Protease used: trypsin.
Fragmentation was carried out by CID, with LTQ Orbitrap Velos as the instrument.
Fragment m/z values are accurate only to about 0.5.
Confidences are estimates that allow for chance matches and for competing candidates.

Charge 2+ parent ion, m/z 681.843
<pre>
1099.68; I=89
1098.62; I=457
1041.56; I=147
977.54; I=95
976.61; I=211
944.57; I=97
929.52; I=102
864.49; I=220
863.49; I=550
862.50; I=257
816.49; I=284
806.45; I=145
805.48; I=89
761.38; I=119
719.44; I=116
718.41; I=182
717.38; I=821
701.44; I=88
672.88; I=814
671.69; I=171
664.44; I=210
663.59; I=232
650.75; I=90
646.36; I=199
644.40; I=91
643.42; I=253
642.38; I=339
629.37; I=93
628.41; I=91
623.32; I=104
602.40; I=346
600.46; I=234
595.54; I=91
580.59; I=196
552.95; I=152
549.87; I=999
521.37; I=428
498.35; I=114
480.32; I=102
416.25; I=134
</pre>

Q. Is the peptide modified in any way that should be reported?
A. No reportable modification.

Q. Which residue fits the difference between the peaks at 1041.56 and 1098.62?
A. The gap amounts to 57.06; the matching residue is glycine (G) at residue mass 57.02.

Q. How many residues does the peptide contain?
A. The peptide has 11 residues.

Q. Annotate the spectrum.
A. {"y3": 416.25, "y8(2+)": 521.37, "y9(2+)": 549.87, "y10(2+)": 600.46, "y4": 602.40, "b6-H2O": 628.41, "b6-NH3": 629.37, "b6": 646.36, "prec-H2O(2+)": 672.88, "y5": 717.38, "y5 isotope": 718.41, "b7": 761.38, "y6": 816.49, "b8-H2O": 929.52, "y7": 944.57, "y8": 1041.56, "y9": 1098.62, "y9 isotope": 1099.68}

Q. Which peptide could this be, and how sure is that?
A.
#1 YTGPQVDWLQR (0.99)

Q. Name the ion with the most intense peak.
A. The ion observed at m/z 549.87 is y9(2+). It represents the last 9 residues (GPQVDWLQR), charge 2+.

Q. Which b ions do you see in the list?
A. b6 and b7.

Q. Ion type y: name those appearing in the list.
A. y3, y4, y5, y6, y7, y8, y9 and y10.

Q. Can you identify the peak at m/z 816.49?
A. That peak, m/z 816.49, is y6: the last 6 residues (VDWLQR), charge 1+.